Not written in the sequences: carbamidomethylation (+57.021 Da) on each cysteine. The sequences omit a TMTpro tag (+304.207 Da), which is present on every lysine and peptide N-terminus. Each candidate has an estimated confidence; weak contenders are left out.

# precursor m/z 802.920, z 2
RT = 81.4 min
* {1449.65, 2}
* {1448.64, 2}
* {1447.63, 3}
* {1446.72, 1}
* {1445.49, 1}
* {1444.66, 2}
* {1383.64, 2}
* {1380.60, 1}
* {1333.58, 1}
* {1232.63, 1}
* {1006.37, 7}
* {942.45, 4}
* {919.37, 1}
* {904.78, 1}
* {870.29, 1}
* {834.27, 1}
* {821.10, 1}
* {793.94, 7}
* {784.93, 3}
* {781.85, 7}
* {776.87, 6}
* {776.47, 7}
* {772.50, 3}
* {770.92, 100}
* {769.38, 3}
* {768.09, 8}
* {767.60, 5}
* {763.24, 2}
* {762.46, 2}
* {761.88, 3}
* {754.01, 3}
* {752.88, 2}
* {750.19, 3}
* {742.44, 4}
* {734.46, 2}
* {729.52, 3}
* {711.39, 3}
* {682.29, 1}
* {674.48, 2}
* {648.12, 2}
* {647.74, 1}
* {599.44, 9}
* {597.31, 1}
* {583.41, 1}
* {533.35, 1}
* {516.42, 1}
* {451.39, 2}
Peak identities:
599.44  y5
793.94  precursor-H2O 2+
1006.37  b5
Top candidate: YEM(ox)FDLLTPR
Estimated confidence: 0.90
Mods: oxidation on M3
Elemental formula: C67[13C]7H114N14[15N]2O21S
Bond coverage: 1 of 9

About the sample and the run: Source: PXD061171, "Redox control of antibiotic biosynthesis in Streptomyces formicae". The analysed material came from Streptomyces formicae. Conditions of this sample: material: whole-cell biomass; medium: SFM agar; time: 5 days growth. Digestion protease: trypsin. Instrument: Orbitrap Eclipse; fragmentation: CID. Low-resolution MS/MS; allow 0.5 m/z on fragment masses.